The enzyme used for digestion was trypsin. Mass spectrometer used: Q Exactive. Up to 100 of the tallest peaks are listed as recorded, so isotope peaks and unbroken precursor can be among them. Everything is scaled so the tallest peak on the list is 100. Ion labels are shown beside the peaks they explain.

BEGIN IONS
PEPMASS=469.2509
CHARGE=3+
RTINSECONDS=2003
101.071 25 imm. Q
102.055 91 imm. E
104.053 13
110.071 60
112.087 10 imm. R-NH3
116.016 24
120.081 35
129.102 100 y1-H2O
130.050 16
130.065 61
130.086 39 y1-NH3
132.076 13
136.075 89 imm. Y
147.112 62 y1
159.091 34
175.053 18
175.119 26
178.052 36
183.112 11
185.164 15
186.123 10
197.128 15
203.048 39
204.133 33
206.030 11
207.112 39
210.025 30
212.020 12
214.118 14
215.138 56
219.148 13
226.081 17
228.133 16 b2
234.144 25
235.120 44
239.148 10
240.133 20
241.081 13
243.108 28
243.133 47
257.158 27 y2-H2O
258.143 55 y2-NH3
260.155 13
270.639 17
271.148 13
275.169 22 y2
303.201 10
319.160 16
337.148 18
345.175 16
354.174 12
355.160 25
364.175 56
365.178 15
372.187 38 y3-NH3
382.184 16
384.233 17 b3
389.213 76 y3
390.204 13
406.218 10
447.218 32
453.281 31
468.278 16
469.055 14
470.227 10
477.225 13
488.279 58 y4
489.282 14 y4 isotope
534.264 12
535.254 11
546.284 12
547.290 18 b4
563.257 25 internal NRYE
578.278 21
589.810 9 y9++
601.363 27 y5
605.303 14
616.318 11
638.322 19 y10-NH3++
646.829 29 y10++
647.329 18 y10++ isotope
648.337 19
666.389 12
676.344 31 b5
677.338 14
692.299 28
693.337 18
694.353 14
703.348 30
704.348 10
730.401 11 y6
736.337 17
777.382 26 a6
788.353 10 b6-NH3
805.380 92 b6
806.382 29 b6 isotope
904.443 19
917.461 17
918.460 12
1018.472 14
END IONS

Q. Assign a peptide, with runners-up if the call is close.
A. LNRYEELVNQK (high)